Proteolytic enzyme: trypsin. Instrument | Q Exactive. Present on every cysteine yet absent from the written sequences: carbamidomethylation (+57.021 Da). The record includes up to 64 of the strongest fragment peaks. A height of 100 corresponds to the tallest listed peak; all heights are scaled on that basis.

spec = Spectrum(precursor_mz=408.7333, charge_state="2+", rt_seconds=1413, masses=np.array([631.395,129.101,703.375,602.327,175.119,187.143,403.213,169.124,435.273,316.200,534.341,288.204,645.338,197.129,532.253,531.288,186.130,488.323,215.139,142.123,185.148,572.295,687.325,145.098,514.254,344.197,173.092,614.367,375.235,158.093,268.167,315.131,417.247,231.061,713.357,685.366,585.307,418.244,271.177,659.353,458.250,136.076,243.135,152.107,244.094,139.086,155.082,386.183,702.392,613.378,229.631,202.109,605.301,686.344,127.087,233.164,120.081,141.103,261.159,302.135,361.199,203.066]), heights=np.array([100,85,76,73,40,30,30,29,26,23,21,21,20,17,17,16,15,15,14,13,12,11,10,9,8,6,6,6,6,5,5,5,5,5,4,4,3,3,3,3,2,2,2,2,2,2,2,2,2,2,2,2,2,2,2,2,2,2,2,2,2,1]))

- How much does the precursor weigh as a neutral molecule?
  Computed: 815.452 Da. Method: (m/z − 1.00728) × 2.

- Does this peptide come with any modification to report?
  None to report.

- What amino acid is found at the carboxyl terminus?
  Arginine, written R.

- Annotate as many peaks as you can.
  175.119: y1 +R, 288.204: y2 +L, 417.247: y3 +E, 531.288: y4 +N, 602.327: y5 +A, 703.375: y6 +T, 215.139: b2 +IT, 158.093: y1-NH3, 271.177: y2-NH3, 685.366: y6-H2O, 686.344: y6-NH3, 197.129: b2-H2O, 268.167: b3-H2O, 187.143: a2, 315.131: internal-ANE

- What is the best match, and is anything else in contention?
    ITANELR - 0.99

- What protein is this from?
  4-hydroxythreonine-4-phosphate dehydrogenase (pdxA, Q57E57), residues 197 to 203.

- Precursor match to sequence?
  From the calculated m/z, 408.7323, an error of +2.4 ppm follows.